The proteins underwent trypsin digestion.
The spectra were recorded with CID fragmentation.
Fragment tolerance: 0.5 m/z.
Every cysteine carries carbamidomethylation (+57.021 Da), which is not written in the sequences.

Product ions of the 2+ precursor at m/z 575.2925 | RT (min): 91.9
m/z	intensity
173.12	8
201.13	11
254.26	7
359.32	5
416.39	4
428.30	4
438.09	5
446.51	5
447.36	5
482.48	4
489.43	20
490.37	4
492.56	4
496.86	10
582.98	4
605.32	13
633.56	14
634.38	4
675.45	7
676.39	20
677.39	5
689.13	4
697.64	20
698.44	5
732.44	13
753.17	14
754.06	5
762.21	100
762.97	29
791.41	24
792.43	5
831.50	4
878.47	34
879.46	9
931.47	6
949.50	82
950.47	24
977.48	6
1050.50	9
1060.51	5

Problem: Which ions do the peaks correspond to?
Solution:
949.50,y_9+
878.47,y_8+
791.41,y_7+
950.47,y_9+ M+1
676.39,y_6+
605.32,y_5+
201.13,b_2+
879.46,y_8+ M+1
1050.50,y_10+
173.12,a_2+
254.26,b_3-H2O+
931.47,y_9-H2O+
792.43,y_7+ M+1
677.39,y_6+ M+1

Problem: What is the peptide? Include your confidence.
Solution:
* VTASDAMDVIK, secure

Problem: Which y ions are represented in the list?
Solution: y5, y6, y7, y8, y9 and y10.